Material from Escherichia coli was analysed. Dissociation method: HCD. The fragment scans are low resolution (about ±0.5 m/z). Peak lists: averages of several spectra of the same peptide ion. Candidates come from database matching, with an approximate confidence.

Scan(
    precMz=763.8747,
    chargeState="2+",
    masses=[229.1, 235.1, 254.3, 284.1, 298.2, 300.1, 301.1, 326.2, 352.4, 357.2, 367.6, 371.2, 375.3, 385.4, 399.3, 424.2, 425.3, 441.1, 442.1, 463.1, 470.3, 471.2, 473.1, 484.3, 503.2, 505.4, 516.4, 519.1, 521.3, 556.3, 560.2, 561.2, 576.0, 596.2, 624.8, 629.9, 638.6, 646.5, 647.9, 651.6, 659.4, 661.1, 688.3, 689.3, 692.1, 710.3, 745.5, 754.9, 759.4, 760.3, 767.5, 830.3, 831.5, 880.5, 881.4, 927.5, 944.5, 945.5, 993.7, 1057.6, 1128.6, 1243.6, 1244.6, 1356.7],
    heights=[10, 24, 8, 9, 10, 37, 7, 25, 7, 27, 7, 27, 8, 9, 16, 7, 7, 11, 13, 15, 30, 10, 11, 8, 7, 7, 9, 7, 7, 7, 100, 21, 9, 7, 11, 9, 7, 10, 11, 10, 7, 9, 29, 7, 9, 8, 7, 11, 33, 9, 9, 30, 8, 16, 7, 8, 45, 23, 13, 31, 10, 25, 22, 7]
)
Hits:
* VAIDAINAAGAPHC(+57.02)F: confident, 99%
Modified residues: carbamidomethylation on C14
Theoretical neutral mass: 1525.7347 Da
Cleavages seen: 11 of 14
Taxon: Escherichia coli
Peak identities: y2 = 326.2 | y3 = 463.1 | y4 = 560.2 | y6 = 688.3 | y7 = 759.4 | y8 = 830.3 | y9 = 944.5 | y10 = 1057.6 | y11 = 1128.6 | y12 = 1243.6 | y13 = 1356.7 | b3 = 284.1 | b4 = 399.3 | b5 = 470.3 | y9-NH3 = 927.5 | a4 = 371.2 | precursor-H2O++ = 754.9 | b5 isotope = 471.2 | y4 isotope = 561.2 | y6 isotope = 689.3 | y7 isotope = 760.3 | y9 isotope = 945.5 | y12 isotope = 1244.6